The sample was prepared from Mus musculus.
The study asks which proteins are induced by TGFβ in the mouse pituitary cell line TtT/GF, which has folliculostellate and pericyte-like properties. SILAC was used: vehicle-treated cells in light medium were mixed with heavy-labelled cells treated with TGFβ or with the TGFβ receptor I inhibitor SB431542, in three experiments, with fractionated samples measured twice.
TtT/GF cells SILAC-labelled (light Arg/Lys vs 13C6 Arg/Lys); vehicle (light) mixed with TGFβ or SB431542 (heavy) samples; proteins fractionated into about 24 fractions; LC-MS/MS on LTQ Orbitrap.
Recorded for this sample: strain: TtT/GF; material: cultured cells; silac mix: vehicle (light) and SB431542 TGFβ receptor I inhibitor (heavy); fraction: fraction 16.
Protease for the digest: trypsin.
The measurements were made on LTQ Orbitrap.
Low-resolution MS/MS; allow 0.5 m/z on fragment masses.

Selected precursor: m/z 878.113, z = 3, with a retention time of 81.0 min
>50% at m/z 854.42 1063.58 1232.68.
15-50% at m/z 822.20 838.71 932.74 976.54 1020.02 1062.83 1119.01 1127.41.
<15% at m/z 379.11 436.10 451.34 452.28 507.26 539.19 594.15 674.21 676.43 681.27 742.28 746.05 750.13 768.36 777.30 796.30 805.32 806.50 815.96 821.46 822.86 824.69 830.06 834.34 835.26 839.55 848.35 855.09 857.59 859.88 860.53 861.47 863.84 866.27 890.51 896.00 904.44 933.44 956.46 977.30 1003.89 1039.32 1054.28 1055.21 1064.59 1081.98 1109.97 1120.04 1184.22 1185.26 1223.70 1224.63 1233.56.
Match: APPIQSSSGMPQTAEFILTHSPSSR[Label:13C(6)] (very high, 99%)
Modifications: a heavy SILAC label on R25; Elemental formula: C107[13C]6H180N32O38S; Theoretical neutral mass: 2631.3058 Da; Backbone bonds with an ion: 15 of 24; Source protein: Crystallin beta-gamma domain containing 1 (Crybg1, A0A0G2JG52); Protein positions: 987-1011; Protein's organism: Mus musculus; Observed mass: 2631.317 Da; Residues the ladder does not order: P11-I17, P22-R25
Identified fragments: y4+ at 452.28; y5+ +S at 539.19; y6+ +H at 676.43; y7+ +T at 777.30; y8+ +L at 890.51; y15++ at 838.71; y16++ +M at 904.44; y17++ +G at 932.74; y18++ +S at 976.54; y19++ +S at 1020.02; y20++ +S at 1063.58; y21++ +Q at 1127.41; y22++ +I at 1184.22; y23++ +P at 1232.68; y23+++ at 822.20; y24+++ +P at 854.42; b4+ at 379.11; b5+ +Q at 507.26; b7+ +SS at 681.27; b8+ +S at 768.36; b10+ +GM at 956.46; y23-H2O++ at 1223.70; y21-H2O++ or y21-NH3++ at 1119.01